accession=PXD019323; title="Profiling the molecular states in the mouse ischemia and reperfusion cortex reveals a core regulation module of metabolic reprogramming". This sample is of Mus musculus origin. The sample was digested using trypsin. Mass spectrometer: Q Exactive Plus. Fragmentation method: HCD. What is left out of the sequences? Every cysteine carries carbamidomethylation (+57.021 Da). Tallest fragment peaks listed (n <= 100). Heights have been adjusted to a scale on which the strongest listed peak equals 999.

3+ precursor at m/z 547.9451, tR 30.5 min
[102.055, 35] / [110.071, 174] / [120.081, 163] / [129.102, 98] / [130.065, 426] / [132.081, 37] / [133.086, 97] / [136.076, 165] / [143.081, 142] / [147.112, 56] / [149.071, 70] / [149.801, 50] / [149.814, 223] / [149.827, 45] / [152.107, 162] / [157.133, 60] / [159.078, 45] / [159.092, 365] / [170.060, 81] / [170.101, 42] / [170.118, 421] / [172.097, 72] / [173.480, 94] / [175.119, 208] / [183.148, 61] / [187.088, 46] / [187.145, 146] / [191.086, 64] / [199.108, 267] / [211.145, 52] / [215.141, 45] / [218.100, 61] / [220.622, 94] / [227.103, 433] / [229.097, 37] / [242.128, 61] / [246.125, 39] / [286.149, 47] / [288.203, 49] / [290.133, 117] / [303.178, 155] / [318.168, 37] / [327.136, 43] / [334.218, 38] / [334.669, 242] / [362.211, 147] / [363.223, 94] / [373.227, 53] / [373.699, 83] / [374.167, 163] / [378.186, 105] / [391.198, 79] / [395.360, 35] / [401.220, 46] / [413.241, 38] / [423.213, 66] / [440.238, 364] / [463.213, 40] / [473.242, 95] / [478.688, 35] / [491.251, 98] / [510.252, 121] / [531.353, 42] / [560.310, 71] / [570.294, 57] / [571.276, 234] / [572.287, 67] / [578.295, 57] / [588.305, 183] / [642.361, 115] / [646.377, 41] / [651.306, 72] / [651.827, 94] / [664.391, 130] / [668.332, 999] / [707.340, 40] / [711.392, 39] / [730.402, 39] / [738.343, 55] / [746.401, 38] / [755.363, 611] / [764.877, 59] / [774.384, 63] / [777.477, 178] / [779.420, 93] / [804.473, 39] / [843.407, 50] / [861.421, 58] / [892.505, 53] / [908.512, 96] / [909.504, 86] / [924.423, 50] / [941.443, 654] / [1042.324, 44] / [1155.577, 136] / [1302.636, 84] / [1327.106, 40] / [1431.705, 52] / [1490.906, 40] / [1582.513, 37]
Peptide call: IPEFK(hib)WSPMHQR (0.90)
Mods: hydroxyisobutyrylation on K5; Calculated mass: 1640.8133 Da; Precursor error: +0.1 ppm; Bonds covered: 11 of 11; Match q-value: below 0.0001; Precursor neutral mass: 1640.813 Da
Annotated peaks:
668.332  y5
941.443  y7
755.363  y6
227.103  internal PE
159.092  Imm-W
440.238  y3
199.108  internal PE-CO
334.669  y5(2+)
571.276  y4
175.119  y1
588.305  internal PEFK(hib)
110.071  Imm-H
120.081  Imm-F
303.178  y2
362.211  internal FK(hib)
1155.577  y8
510.252  y11(3+)
378.186  y6(2+)
491.251  internal EFK(hib)
473.242  internal EFK(hib)-H2O
220.622  y3(2+)
651.827  y9(2+)
1302.636  y9
651.306  y5-NH3
423.213  y3-NH3
774.384  internal PEFK(hib)W
183.148  a2
764.877  y11(2+)
861.421  internal PEFK(hib)WS
578.295  y8(2+)
738.343  y6-NH3
373.227  internal K(hib)W-CO
211.145  b2
924.423  y7-NH3
286.149  y2-NH3
401.220  internal K(hib)W
707.340  y10-H2O(2+)
102.055  Imm-E